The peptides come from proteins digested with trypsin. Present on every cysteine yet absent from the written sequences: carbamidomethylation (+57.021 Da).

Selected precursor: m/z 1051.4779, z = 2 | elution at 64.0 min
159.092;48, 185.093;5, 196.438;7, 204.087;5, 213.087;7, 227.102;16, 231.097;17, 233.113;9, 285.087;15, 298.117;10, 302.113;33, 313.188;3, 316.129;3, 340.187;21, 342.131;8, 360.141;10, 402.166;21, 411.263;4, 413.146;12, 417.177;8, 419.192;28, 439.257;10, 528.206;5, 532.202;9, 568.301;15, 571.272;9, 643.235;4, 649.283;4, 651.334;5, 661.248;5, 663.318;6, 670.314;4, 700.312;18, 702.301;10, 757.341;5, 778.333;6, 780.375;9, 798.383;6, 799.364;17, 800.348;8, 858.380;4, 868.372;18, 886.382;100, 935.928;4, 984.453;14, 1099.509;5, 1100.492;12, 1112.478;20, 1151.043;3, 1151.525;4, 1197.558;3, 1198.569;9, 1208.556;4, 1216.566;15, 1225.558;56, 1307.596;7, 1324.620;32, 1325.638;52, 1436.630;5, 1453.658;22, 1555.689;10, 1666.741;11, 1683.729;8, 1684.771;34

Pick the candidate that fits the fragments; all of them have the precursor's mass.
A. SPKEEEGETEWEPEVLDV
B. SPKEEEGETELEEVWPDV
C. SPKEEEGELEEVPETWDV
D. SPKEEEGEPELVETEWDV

Answer: D
Matches among the b and y ions: 8 for A, 8 for B, 12 for C and 16 for D.

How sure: 99%
Peak labels: {"886.382": "b8", "1225.558": "b11", "159.092": "immonium W", "302.113": "int WD", "1324.620": "b12", "419.192": "y3", "1453.658": "b13", "340.187": "int PEL", "1112.478": "b10", "868.372": "b8-H2O", "700.312": "b6", "231.097": "int ET", "227.102": "int EP", "568.301": "int PELVE", "1216.566": "y10", "1666.741": "b15-NH3", "439.257": "int PELV", "298.117": "int EW-H2O", "360.141": "int ETE", "571.272": "b5", "532.202": "int TEWD", "233.113": "y2", "1198.569": "y10-H2O", "1683.729": "b15", "342.131": "int ETE-H2O", "417.177": "int TEW", "213.087": "int ET-H2O", "1307.596": "b12-NH3", "778.333": "y6", "185.093": "b2", "757.341": "b7", "1436.630": "b13-NH3", "858.380": "a8", "649.283": "y5", "316.129": "int EW", "1197.558": "a11", "313.188": "b3"}